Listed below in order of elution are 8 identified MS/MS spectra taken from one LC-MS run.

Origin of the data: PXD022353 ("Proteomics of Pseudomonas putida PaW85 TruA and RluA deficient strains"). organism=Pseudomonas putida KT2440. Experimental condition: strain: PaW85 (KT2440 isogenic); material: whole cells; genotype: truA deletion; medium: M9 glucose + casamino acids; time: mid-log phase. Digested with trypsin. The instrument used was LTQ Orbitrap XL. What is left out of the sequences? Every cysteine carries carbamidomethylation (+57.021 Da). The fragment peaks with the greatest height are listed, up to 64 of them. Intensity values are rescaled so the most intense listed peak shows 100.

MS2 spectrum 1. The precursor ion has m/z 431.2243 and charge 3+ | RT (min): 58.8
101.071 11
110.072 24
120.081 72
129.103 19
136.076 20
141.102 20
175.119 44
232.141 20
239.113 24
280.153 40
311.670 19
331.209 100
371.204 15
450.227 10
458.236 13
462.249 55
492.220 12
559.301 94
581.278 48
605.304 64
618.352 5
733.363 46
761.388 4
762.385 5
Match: LYRGDQPMVGR
Estimated confidence: secure, 99%
Alternative assignments: none
Modified residues: none
Formula: C55H90N18O16S
Backbone bonds with an ion: 6 of 10
Precursor neutral mass: 1290.651 Da
Stretches of unproven order: L1-D5
Matched peaks:
101.071 11 Q immonium
110.072 24 ?
120.081 72 ?
129.103 19 ?
136.076 20 Y immonium
141.102 20 ?
175.119 44 y1
232.141 20 y2
239.113 24 ?
280.153 40 y5++
311.670 19 ?
331.209 100 y3
371.204 15 ?
450.227 10 ?
458.236 13 ?
462.249 55 y4
492.220 12 internal YRGD
559.301 94 y5
581.278 48 y10-NH3++
605.304 64 b5
618.352 5 ?
733.363 46 b6
761.388 4 ?
762.385 5 ?

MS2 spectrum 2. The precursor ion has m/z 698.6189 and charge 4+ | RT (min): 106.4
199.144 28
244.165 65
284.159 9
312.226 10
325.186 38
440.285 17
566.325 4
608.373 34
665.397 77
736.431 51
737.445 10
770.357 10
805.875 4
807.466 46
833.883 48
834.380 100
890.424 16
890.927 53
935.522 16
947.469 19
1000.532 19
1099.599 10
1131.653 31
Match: STINTGKLNAVSSGGDSAPVQAAGPAPVPK
Estimated confidence: probable, 90%
Alternative assignments: none
Modified residues: none
Formula: C119H199N35O42
Backbone bonds with an ion: 10 of 29
Precursor neutral mass: 2790.446 Da
Stretches of unproven order: S1-A10, S12-A18, P19-V20, P25-A26, P27-V28, P29-K30
Matched peaks:
199.144 28 ?
244.165 65 y2
284.159 9 b3-H2O
312.226 10 ?
325.186 38 internal PVQ
440.285 17 y4
566.325 4 y12++
608.373 34 y6
665.397 77 y7
736.431 51 y8
737.445 10 ?
770.357 10 ?
805.875 4 ?
807.466 46 y9
833.883 48 ?
834.380 100 ?
890.424 16 ?
890.927 53 ?
935.522 16 y10
947.469 19 ?
1000.532 19 b10
1099.599 10 b11
1131.653 31 y12

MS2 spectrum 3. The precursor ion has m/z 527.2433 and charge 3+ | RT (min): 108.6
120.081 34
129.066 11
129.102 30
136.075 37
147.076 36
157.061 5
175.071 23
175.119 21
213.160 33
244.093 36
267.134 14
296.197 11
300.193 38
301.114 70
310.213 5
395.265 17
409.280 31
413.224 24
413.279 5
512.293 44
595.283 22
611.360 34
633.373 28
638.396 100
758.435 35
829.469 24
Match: SSDGEGSMAFVVTHR
Estimated confidence: secure, 99%
Alternative assignments: none
Modified residues: none
Formula: C65H102N20O24S
Backbone bonds with an ion: 7 of 14
Precursor neutral mass: 1578.708 Da
Stretches of unproven order: D3-M8, T13-H14
Matched peaks:
120.081 34 F immonium
129.066 11 ?
129.102 30 ?
136.075 37 ?
147.076 36 a2
157.061 5 b2-H2O
175.071 23 b2
175.119 21 y1
213.160 33 ?
244.093 36 internal GEG
267.134 14 ?
296.197 11 ?
300.193 38 internal VVT
301.114 70 ?
310.213 5 ?
395.265 17 ?
409.280 31 ?
413.224 24 y3
413.279 5 ?
512.293 44 y4
595.283 22 ?
611.360 34 y5
633.373 28 ?
638.396 100 ?
758.435 35 y6
829.469 24 y7

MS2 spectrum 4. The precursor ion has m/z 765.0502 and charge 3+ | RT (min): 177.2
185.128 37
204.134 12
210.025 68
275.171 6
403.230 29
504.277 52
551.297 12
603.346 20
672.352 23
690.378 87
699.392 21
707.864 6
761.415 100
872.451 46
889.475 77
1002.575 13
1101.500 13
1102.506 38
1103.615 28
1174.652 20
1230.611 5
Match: GNYNEASVAGGVATLQASVTGAAGK
Estimated confidence: probable, 90%
Alternative assignments: none
Modified residues: none
Formula: C96H157N29O36
Backbone bonds with an ion: 10 of 24
Precursor neutral mass: 2292.129 Da
Stretches of unproven order: G1-V12, T14-L15, G21-A22, G24-K25
Matched peaks:
185.128 37 ?
204.134 12 y2
210.025 68 ?
275.171 6 y3
403.230 29 y5
504.277 52 y6
551.297 12 ?
603.346 20 y7
672.352 23 ?
690.378 87 y8
699.392 21 ?
707.864 6 ?
761.415 100 y9
872.451 46 y10-NH3
889.475 77 y10
1002.575 13 ?
1101.500 13 b12-H2O
1102.506 38 ?
1103.615 28 y12
1174.652 20 y13
1230.611 5 ?

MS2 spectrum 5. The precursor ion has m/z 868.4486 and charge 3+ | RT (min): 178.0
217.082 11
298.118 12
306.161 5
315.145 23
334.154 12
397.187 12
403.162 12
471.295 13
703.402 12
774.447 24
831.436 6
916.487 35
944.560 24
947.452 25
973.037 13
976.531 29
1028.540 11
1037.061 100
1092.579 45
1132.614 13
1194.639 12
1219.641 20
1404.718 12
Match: SEWQGALGIHTHDNLGLALSNTLR
Estimated confidence: probable, 90%
Alternative assignments: none
Modified residues: none
Formula: C113H179N35O36
Backbone bonds with an ion: 9 of 23
Precursor neutral mass: 2602.324 Da
Stretches of unproven order: S1-E2, G5-A6, G8-I9, H10-L15, G16-L17, L19-R24
Matched peaks:
217.082 11 b2
298.118 12 ?
306.161 5 ?
315.145 23 internal WQ
334.154 12 ?
397.187 12 ?
403.162 12 b3
471.295 13 ?
703.402 12 y6
774.447 24 y7
831.436 6 y15++
916.487 35 y17++
944.560 24 y9
947.452 25 ?
973.037 13 y18++
976.531 29 ?
1028.540 11 y20-NH3++
1037.061 100 y20++
1092.579 45 y21-NH3++
1132.614 13 ?
1194.639 12 ?
1219.641 20 ?
1404.718 12 ?

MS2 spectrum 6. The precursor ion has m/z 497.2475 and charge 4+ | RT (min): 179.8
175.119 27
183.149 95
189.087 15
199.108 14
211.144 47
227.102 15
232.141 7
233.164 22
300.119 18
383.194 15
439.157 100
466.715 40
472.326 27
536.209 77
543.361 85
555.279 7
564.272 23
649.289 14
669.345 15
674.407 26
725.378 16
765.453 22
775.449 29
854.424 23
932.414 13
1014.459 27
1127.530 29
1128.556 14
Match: HADDPLPILCEGLWHGR
Estimated confidence: secure, 99%
Alternative assignments: none
Modified residues: only the fixed ones
Formula: C88H132N26O25S
Backbone bonds with an ion: 10 of 16
Precursor neutral mass: 1984.961 Da
Stretches of unproven order: H1-D4, P7-I8, G12-L13, W14-H15
Matched peaks:
175.119 27 y1
183.149 95 internal PL-CO
189.087 15 ?
199.108 14 ?
211.144 47 internal PL
227.102 15 ?
232.141 7 y2
233.164 22 ?
300.119 18 ?
383.194 15 ?
439.157 100 b4
466.715 40 ?
472.326 27 ?
536.209 77 b5
543.361 85 ?
555.279 7 y4
564.272 23 y9++
649.289 14 b6
669.345 15 y11++
674.407 26 ?
725.378 16 y6
765.453 22 ?
775.449 29 ?
854.424 23 y7
932.414 13 ?
1014.459 27 y8
1127.530 29 y9
1128.556 14 ?

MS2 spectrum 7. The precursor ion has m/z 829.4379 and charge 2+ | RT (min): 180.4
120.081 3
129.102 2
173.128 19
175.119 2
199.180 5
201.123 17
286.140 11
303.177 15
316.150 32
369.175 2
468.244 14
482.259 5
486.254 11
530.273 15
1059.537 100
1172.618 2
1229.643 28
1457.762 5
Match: TVDIGLPTFAMHSIR
Estimated confidence: probable, 90%
Alternative assignments: none
Modified residues: none
Formula: C74H120N20O21S
Backbone bonds with an ion: 6 of 14
Precursor neutral mass: 1656.861 Da
Stretches of unproven order: T1-V2, P7-I14
Matched peaks:
120.081 3 F immonium
129.102 2 ?
173.128 19 a2
175.119 2 y1
199.180 5 ?
201.123 17 b2
286.140 11 internal DIG
303.177 15 ?
316.150 32 b3
369.175 2 ?
468.244 14 b5-H2O
482.259 5 ?
486.254 11 b5
530.273 15 y9++
1059.537 100 y9
1172.618 2 y10
1229.643 28 y11
1457.762 5 y13

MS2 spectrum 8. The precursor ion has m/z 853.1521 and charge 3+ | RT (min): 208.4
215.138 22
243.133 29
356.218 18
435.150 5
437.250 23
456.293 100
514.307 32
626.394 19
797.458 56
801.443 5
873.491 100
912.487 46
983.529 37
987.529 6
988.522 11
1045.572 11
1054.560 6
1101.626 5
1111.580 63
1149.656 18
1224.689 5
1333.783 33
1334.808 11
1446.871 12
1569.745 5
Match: EIILGIRPEQIALGAADGNGLPAIR
Estimated confidence: probable, 90%
Alternative assignments: none
Modified residues: none
Formula: C113H193N33O34
Backbone bonds with an ion: 11 of 24
Precursor neutral mass: 2556.434 Da
Stretches of unproven order: E1-I2, L4-Q10, I11-A12, G18-N19, G20-L21, P22-R25
Matched peaks:
215.138 22 a2
243.133 29 b2
356.218 18 b3
435.150 5 ?
437.250 23 ?
456.293 100 y4
514.307 32 ?
626.394 19 y6
797.458 56 y8
801.443 5 ?
873.491 100 ?
912.487 46 y9
983.529 37 y10
987.529 6 ?
988.522 11 ?
1045.572 11 ?
1054.560 6 y11
1101.626 5 y22++
1111.580 63 y12
1149.656 18 b10
1224.689 5 y13
1333.783 33 b12
1334.808 11 ?
1446.871 12 b13
1569.745 5 ?